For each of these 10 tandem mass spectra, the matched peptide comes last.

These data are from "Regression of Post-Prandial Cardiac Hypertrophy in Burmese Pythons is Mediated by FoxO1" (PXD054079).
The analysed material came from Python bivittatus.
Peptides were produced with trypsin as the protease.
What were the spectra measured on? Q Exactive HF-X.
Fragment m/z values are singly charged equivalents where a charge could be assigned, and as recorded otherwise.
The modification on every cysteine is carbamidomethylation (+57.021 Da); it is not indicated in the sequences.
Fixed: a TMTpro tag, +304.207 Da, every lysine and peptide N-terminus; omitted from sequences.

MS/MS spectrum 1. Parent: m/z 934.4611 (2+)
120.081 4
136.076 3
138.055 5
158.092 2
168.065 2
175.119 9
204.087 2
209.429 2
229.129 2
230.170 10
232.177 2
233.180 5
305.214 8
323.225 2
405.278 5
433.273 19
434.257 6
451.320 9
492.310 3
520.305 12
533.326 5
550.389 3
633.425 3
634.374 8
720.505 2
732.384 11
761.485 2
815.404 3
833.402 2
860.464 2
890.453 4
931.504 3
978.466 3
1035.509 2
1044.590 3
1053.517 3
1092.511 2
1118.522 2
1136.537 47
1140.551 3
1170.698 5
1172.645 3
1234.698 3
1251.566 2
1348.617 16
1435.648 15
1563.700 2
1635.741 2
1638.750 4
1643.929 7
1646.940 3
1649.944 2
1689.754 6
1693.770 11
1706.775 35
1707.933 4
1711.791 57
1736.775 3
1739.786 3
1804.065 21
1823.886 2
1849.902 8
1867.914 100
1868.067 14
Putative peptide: QSPDGTYSFTSFAR, 99%
Explained intensity: 51%
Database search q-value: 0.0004
Organism: Python bivittatus
What each peak is:
  1867.914 p
  1136.537 y10
  433.273 b1
  1348.617 y12
  1435.648 y13
  520.305 b2
  732.384 b4
  175.119 y1
  305.214 tag ion
  405.278 a1
  890.453 b6
  120.081 imm(F)
  978.466 y8
  815.404 y7
  1140.551 b8
  492.310 a2
  1053.517 b7
  136.076 imm(Y)
  1118.522 y10-H2O
  1251.566 y11
  1035.509 b7-H2O
  229.129 y2-NH3
  158.092 y1-NH3

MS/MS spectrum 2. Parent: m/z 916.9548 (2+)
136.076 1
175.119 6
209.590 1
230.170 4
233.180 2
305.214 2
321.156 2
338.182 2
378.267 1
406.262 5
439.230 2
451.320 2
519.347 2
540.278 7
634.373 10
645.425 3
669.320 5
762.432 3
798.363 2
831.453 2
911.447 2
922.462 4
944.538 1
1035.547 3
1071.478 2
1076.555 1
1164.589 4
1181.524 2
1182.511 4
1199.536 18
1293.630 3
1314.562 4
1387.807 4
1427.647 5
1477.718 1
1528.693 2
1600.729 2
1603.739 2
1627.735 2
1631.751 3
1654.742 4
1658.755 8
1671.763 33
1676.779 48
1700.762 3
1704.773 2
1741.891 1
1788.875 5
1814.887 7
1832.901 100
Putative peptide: TLDQCLEETTYR, 99%
Explained intensity: 59%
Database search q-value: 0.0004
Organism: Python bivittatus
What each peak is:
  1832.901 p
  1199.536 y9
  634.373 b3
  540.278 y4
  175.119 y1
  669.320 y5
  406.262 b1
  1427.647 y11
  922.462 b5
  1164.589 b7
  1182.511 y9-NH3
  1314.562 y10
  1293.630 b8
  762.432 b4
  1035.547 b6
  305.214 tag ion
  1071.478 y8
  519.347 b2
  321.156 y2-NH3
  798.363 y6
  338.182 y2
  1181.524 y9-H2O
  911.447 y7
  439.230 y3
  136.076 imm(Y)
  1477.718 b10-H2O
  378.267 a1

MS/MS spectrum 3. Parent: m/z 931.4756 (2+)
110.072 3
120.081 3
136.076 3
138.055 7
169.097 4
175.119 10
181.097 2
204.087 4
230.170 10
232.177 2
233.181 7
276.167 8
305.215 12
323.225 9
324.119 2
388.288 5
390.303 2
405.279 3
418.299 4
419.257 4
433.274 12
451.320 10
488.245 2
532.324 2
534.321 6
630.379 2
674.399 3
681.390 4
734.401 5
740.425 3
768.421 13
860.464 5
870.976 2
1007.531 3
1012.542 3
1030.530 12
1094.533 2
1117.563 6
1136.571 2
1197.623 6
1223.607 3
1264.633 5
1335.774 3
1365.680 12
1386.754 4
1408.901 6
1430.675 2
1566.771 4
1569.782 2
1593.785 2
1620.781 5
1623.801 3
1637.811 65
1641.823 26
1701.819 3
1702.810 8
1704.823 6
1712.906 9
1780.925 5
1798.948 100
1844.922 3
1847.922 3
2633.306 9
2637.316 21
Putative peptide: QTFSPFGQIM(+15.99)ETR, 90%
Explained intensity: 24%
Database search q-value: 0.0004
Organism: Python bivittatus
What each peak is:
  768.421 b4
  1030.530 y9-CH4SO
  305.215 tag ion
  433.274 b1
  1365.680 y12-CH4SO
  175.119 y1
  276.167 y2
  1117.563 y10-CH4SO
  1197.623 b8
  534.321 b2
  1264.633 y11-CH4SO
  681.390 b3
  740.425 a4
  405.279 a1
  1012.542 b6
  120.081 imm(F)
  488.245 y4-CH4SO
  1094.533 y9

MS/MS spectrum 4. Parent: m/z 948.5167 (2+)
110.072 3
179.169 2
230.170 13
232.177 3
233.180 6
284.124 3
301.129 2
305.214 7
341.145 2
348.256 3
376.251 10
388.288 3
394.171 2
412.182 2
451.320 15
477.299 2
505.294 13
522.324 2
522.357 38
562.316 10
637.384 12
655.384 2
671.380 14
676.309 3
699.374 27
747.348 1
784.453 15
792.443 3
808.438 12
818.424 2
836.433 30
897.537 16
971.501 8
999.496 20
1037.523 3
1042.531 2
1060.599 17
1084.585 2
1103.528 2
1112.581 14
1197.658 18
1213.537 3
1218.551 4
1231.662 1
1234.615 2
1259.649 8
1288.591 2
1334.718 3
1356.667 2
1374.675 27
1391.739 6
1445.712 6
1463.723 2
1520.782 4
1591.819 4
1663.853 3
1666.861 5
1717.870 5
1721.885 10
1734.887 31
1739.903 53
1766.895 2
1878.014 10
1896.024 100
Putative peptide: AEGHHYLFDAK, 99%
Explained intensity: 72%
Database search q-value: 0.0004
Organism: Python bivittatus
What each peak is:
  1896.024 p
  522.357 y2
  836.433 b5
  699.374 b4
  1374.675 b9
  999.496 b6
  1197.658 y7
  1060.599 y6
  897.537 y5
  784.453 y4
  451.320 y1
  671.380 a4
  1112.581 b7
  505.294 b2
  637.384 y3
  808.438 a5
  562.316 b3
  376.251 b1
  971.501 a6
  1259.649 b8
  305.214 tag ion
  1445.712 b10
  1391.739 y9
  1520.782 y10
  110.072 imm(H)
  348.256 a1
  1334.718 y8
  1084.585 a7
  301.129 HY internal
  1356.667 b9-H2O
  477.299 a2
  818.424 b5-H2O
  1231.662 a8

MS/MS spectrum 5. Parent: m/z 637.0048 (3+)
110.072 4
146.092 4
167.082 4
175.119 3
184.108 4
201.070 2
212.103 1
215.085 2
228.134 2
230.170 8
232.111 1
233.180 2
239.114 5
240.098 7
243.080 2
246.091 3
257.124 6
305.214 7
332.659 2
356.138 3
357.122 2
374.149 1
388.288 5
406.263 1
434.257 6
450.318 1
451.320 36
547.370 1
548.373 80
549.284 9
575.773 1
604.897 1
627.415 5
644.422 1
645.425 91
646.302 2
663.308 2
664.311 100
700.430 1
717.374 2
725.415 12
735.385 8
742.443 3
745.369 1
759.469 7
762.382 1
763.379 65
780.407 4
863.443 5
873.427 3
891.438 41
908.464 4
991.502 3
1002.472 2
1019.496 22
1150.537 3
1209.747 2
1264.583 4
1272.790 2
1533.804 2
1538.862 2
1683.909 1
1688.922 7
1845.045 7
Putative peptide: EDDVQQMNPPK, 99%
Explained intensity: 83%
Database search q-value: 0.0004
Organism: Python bivittatus
What each peak is:
  664.311 b3
  645.425 y3
  548.373 y2
  763.379 b4
  891.438 b5
  451.320 y1
  1019.496 b6
  549.284 b2
  735.385 a4
  305.214 tag ion
  759.469 y4
  257.124 QQ internal
  434.257 b1
  627.415 y3-H2O
  863.443 a5
  184.108 NP-CO internal
  1264.583 b8
  991.502 a6
  246.091 MN internal
  1150.537 b7
  873.427 b5-H2O
  742.443 y4-NH3
  1002.472 b6-NH3
  228.134 VQ internal
  646.302 b3-H2O
  374.149 QMN internal
  212.103 NP internal
  745.369 b4-H2O
  406.263 a1

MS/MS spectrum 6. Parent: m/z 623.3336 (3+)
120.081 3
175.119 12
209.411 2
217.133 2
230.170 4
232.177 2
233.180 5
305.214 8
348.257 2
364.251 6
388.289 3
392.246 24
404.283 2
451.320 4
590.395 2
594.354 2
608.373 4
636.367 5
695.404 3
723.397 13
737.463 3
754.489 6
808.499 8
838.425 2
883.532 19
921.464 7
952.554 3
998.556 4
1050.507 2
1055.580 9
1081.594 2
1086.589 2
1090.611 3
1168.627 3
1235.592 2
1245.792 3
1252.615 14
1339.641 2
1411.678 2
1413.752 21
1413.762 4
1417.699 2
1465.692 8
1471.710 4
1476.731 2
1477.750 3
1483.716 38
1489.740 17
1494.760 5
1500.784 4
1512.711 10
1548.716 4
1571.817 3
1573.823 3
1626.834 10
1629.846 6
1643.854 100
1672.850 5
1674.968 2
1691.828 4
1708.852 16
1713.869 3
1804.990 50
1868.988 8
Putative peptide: SPFSM(+15.99)DEFKR, 99%
Explained intensity: 24%
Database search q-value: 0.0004
Organism: Python bivittatus
What each peak is:
  392.246 b1
  883.532 y4
  723.397 b4
  175.119 y1
  305.214 tag ion
  921.464 b6-CH4SO
  754.489 y3
  364.251 a1
  636.367 b3
  608.373 a3
  998.556 y5
  737.463 y3-NH3
  120.081 imm(F)
  1168.627 y7-CH4SO
  695.404 a4
  590.395 y2-NH3
  1050.507 b7-CH4SO
  1081.594 y6-CH4SO

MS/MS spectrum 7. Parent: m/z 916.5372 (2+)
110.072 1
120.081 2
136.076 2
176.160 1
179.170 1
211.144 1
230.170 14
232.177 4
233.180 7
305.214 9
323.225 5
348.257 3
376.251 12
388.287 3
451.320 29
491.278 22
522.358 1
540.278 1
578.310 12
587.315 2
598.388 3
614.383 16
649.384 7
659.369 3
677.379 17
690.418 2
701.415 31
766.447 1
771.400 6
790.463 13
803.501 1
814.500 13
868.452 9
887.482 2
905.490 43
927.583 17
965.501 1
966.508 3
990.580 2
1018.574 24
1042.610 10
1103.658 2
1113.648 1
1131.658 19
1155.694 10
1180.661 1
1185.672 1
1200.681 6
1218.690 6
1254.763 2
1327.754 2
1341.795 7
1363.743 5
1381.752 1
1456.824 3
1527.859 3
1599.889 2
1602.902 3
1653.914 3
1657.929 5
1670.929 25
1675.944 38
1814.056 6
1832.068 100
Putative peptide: ADSVLDLLSYK, 99%
Explained intensity: 74%
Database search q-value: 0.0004
Organism: Python bivittatus
What each peak is:
  1832.068 p
  905.490 b6
  701.415 y3
  451.320 y1
  1018.574 b7
  491.278 b2
  1131.658 b8
  927.583 y5
  677.379 b4
  614.383 y2
  814.500 y4
  790.463 b5
  376.251 b1
  578.310 b3
  1155.694 y7
  1042.610 y6
  305.214 tag ion
  1341.795 y9
  649.384 a4
  1200.681 b9-H2O
  1218.690 b9
  1363.743 b10-H2O
  348.257 a1
  1456.824 y10
  659.369 b4-H2O
  1254.763 y8
  136.076 imm(Y)
  990.580 a7
  1103.658 a8
  887.482 b6-H2O
  1381.752 b10
  1113.648 b8-H2O

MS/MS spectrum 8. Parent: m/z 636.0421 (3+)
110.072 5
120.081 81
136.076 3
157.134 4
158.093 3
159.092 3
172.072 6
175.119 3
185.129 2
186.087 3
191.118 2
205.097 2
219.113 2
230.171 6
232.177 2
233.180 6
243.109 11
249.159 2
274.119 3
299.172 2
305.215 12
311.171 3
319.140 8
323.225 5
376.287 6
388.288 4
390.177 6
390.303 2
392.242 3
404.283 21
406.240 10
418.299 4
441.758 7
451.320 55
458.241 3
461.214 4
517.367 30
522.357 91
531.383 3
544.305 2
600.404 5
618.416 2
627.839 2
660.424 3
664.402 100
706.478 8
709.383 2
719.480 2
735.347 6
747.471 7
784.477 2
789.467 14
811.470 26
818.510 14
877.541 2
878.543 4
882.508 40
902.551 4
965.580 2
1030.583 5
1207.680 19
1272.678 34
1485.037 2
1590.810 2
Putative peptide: VLM(+15.99)FAFGNALAK, 99%
Explained intensity: 78%
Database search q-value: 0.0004
Organism: Python bivittatus
What each peak is:
  664.402 b3
  522.357 y2
  120.081 imm(F)
  451.320 y1
  882.508 b5
  517.367 b2
  811.470 b4
  404.283 b1
  1207.680 b9-CH4SO
  818.510 b5-CH4SO
  305.215 tag ion
  243.109 GNA internal
  706.478 y4
  319.140 FGN internal
  747.471 b4-CH4SO
  390.177 AFGN internal
  172.072 GN internal
  376.287 a1
  600.404 b3-CH4SO
  157.134 AL-CO internal
  158.093 NA-CO internal
  186.087 NA internal
  205.097 FG internal
  191.118 FA-CO internal
  299.172 NAL internal
  965.580 b6-CH4SO
  185.129 AL internal
  877.541 y6
  219.113 FA internal
  618.416 y3-NH3

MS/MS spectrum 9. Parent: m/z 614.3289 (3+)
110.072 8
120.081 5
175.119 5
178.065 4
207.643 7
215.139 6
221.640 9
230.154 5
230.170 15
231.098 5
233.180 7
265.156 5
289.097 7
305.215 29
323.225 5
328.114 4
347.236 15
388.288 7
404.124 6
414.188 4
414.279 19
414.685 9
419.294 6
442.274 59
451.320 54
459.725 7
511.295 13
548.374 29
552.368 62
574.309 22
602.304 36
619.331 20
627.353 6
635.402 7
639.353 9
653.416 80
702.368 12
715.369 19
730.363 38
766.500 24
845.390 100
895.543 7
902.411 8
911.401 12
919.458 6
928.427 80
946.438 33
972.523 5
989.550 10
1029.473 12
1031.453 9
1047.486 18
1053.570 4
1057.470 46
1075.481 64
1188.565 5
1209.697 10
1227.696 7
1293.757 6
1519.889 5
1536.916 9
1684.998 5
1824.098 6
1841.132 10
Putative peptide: HCQDTEITTK, 99%
Explained intensity: 73%
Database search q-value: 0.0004
Organism: Python bivittatus
What each peak is:
  845.390 b4
  928.427 b5-H2O
  653.416 y3
  1075.481 b6
  552.368 y2
  442.274 b1
  451.320 y1
  1057.470 b6-H2O
  730.363 b3
  602.304 b2
  946.438 b5
  305.215 tag ion
  766.500 y4
  574.309 a2
  414.279 a1
  1047.486 a6
  702.368 a3
  414.685 b4-NH3²⁺
  221.640 b1²⁺
  110.072 imm(H)
  895.543 y5
  289.097 CQ internal
  635.402 y3-H2O
  404.124 CQD internal
  215.139 IT internal
  1188.565 b7
  231.098 TE internal

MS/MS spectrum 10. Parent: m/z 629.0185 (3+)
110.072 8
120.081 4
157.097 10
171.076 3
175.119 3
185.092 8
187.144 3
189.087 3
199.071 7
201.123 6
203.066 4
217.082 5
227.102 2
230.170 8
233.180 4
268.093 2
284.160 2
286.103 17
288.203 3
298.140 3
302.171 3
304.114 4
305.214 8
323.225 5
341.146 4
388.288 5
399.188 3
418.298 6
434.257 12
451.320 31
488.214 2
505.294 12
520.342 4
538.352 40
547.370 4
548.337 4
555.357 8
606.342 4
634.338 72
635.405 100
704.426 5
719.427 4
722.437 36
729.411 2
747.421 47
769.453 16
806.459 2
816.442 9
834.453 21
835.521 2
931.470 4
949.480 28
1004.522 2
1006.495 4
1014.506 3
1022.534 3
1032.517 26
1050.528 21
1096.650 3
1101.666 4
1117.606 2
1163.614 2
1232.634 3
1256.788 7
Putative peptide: EAELSDTLSPSK, 99%
Explained intensity: 82%
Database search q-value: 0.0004
Organism: Python bivittatus
What each peak is:
  635.405 y3
  634.338 b3
  747.421 b4
  538.352 y2
  722.437 y4
  451.320 y1
  949.480 b6
  1032.517 b7-H2O
  834.453 b5
  1050.528 b7
  286.103 SDT-H2O internal
  434.257 b1
  505.294 b2
  157.097 SP-CO internal
  816.442 b5-H2O
  305.214 tag ion
  185.092 SP internal
  199.071 DT-H2O internal
  201.123 LS internal
  217.082 DT internal
  704.426 y4-H2O
  719.427 a4
  520.342 y2-H2O
  931.470 b6-H2O
  606.342 a3
  203.066 SD internal
  304.114 SDT internal
  189.087 DT-CO internal
  302.171 TLS internal
  1232.634 b9-H2O
  1022.534 a7
  1163.614 b8
  835.521 y5
  729.411 b4-H2O
  806.459 a5
  284.160 TLS-H2O internal